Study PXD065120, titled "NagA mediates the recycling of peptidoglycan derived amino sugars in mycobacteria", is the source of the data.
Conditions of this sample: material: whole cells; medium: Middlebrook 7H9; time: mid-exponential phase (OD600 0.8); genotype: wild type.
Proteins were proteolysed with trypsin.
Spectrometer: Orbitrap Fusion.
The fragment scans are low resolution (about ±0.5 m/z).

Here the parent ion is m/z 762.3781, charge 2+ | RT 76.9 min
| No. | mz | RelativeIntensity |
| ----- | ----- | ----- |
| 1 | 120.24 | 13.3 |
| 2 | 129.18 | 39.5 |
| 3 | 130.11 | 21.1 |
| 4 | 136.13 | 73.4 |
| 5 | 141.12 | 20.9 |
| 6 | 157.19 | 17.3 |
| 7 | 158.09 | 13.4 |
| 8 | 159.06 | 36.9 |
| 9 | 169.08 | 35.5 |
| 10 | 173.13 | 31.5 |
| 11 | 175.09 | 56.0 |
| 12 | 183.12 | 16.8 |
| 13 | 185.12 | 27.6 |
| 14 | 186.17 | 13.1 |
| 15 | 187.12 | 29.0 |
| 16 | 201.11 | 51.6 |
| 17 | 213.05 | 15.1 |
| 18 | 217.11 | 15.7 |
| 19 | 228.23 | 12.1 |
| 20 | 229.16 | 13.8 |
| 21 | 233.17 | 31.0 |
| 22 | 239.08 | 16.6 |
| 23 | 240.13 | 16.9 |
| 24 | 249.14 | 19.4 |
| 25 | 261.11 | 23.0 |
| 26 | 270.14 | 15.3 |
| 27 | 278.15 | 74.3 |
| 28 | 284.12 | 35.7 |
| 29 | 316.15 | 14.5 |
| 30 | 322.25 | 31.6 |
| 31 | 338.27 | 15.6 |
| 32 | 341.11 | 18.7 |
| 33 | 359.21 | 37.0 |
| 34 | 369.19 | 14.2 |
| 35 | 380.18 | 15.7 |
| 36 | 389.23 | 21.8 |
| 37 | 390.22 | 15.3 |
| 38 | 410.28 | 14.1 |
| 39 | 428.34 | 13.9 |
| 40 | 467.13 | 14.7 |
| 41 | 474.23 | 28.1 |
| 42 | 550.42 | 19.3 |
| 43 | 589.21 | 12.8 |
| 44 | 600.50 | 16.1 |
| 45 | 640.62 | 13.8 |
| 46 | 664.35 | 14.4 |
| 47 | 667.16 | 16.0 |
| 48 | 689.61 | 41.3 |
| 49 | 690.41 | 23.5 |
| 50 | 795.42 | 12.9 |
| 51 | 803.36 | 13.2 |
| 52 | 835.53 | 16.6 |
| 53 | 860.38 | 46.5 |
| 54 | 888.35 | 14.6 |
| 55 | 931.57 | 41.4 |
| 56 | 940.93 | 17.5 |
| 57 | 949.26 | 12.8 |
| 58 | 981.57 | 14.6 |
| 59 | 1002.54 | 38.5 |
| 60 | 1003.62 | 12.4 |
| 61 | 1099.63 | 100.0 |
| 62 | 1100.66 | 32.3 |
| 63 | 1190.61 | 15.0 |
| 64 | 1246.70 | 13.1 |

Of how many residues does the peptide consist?
It contains 14 residues.

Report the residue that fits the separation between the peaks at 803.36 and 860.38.
The step is 57.02; glycine (G) has residue mass 57.02 and matches it.

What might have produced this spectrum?
YNFPAAGLTDDALR
Confidence: 0.99

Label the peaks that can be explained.
immonium F (120.24), y1-H2O (157.19), y1 (175.09), b2-NH3 (261.11), y2-H2O (270.14), b2 (278.15), y3 (359.21), y4 (474.23), y11++ (550.42), y5 (589.21), b6 (664.35), y6 (690.41), y7 (803.36), y8 (860.38), y9 (931.57), y10 (1002.54), y10 13C (1003.62), y11 (1099.63), y11 13C (1100.66), y12 (1246.70)

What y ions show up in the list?
y1, y3, y4, y5, y6, y7, y8, y9, y10, y11 and y12.

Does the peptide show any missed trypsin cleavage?
No missed sites.

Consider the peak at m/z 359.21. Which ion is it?
It is y3 at m/z 359.21: the last 3 residues (ALR), charge 1+.